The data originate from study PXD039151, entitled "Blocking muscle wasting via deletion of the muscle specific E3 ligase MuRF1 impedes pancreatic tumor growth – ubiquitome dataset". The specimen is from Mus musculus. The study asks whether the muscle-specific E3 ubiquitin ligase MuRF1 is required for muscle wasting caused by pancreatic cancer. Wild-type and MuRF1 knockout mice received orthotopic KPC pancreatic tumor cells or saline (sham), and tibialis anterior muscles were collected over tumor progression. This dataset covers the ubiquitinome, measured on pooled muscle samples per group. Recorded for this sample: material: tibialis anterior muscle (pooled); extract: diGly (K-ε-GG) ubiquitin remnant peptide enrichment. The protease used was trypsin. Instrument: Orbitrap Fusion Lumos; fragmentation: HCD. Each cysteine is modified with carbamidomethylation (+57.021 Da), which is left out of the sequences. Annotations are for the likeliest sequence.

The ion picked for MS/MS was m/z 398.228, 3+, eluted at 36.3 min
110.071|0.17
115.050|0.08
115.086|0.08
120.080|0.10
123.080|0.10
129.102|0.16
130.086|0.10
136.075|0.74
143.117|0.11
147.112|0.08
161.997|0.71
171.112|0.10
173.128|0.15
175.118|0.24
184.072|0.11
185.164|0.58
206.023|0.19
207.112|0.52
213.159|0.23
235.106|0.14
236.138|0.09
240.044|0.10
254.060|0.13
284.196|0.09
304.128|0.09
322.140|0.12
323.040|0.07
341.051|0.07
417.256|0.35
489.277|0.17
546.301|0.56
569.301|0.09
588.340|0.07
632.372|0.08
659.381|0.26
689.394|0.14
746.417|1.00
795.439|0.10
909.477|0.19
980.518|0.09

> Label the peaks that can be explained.
175.118 = y(1) +R, 417.256 = y(2) +K[+114.0429], 546.301 = y(3) +E, 659.381 = y(4) +I, 746.417 = y(5) +S, 909.477 = y(6) +Y, 980.518 = y(7) +A, 213.159 = b(2) +IV, 284.196 = b(3) +A, 185.164 = a(2), 143.117 = internal VA-CO, 171.112 = internal VA, 207.112 = internal AY-CO, 235.106 = internal AY, 304.128 = internal AYS-H2O, 322.140 = internal AYS, 136.075 = Y immonium

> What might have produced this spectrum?
IVAYSIEK[+114.0429]R
Confidence: almost certain

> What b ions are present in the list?
b2 and b3.

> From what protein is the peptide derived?
Titin (Ttn, A2ASS6), residues 29675 to 29683.